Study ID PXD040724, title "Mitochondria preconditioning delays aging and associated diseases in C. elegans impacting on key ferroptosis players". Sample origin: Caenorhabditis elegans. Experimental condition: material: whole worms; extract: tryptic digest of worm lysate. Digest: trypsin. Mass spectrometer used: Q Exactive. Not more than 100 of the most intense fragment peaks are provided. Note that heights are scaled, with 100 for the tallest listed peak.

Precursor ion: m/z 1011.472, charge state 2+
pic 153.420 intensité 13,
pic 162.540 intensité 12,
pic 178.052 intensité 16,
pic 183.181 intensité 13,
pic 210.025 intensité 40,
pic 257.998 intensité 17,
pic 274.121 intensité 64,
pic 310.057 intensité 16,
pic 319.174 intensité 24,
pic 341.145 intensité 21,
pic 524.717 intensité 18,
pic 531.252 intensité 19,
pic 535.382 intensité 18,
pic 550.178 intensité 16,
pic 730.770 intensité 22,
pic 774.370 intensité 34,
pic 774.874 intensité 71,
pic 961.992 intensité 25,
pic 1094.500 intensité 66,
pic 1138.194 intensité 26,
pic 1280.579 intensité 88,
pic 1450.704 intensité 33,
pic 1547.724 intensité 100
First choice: IC[Carbamidomethyl]NSPGLWC[Carbamidomethyl]VETVETEK
Match probability: 90%
PTMs: carbamidomethylation on C2 and carbamidomethylation on C9
Chemical formula: C86H136N22O30S2
Theoretical neutral mass: 2020.9234 Da
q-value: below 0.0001
Protein: Pyridoxal phosphate homeostasis protein (F09E5.8, P52057)
Residues: 93-109
Species: Caenorhabditis elegans
Neutral mass: 2020.929 Da
Stretches of unproven order: I1-C2, N3-S4, P5-L7, C9-K17
Ions assigned:
  274.12 b2
  774.37 y13 2+
  1094.50 y9
  1280.58 y10
  1547.72 y13